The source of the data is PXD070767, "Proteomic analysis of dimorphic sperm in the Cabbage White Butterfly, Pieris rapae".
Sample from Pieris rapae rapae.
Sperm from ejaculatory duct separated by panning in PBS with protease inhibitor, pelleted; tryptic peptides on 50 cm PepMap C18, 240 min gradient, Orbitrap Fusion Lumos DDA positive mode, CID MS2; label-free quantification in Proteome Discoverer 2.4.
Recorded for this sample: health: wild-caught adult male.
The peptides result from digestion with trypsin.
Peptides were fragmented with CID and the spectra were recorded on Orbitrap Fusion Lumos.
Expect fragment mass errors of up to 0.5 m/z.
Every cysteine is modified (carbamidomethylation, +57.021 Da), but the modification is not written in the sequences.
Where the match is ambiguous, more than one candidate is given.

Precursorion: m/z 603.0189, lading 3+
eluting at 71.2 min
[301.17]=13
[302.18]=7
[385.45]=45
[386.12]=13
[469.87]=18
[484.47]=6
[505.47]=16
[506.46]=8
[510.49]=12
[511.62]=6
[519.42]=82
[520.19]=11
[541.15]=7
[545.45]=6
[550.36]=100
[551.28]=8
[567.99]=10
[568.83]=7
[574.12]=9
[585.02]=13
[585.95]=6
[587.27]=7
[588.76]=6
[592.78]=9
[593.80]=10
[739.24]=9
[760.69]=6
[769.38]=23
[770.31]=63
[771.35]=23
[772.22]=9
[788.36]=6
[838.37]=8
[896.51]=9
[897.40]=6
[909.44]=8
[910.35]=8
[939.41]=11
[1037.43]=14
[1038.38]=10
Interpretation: VAKPTLSQIVPVN(deam)GNLR
Estimated probability: 50%
Other contenders: VAKPTLSQIVPVNGN(deam)LR (10%)
Assignments (top candidate):
385.45	y7(2+)
469.87	b9(2+)
519.42	b10(2+)
567.99	b11(2+)
574.12	y5
760.69	b15(2+)
770.31	y7
771.35	y7 iso1
1037.43	b10
1038.38	b10 iso1